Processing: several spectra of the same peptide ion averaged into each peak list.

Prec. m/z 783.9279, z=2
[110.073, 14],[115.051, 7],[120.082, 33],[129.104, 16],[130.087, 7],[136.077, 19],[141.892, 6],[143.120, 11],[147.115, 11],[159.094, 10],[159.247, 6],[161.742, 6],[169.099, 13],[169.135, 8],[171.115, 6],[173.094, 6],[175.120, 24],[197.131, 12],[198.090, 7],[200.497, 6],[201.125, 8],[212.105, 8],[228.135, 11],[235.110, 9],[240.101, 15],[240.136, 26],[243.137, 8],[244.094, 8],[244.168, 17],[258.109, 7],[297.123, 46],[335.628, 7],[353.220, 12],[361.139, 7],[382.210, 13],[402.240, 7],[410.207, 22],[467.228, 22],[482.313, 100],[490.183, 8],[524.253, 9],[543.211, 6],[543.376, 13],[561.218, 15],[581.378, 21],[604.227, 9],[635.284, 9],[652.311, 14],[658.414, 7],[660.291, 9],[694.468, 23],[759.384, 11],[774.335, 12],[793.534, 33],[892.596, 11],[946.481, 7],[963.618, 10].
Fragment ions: 175.120 y1, 482.313 y4, 581.378 y5, 694.468 y6, 793.534 y7, 892.596 y8, 604.227 b6, 774.335 b8, 198.090 b3-H2O
Best candidate: ASGT[+43.0058]DEAVVLVPPIR
ID confidence: 99%
Calculated monoisotopic mass: 1565.8413 Da | Bond coverage: 7 of 14 | Protein match: Large ribosomal subunit assembly factor BipA (bipA, P0DTT0) | Protein positions: 548-562 | Species: Escherichia coli | Residues the ladder does not order: A1-E6, P12-I14

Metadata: Sample organism: Escherichia coli. Fragmentation | HCD.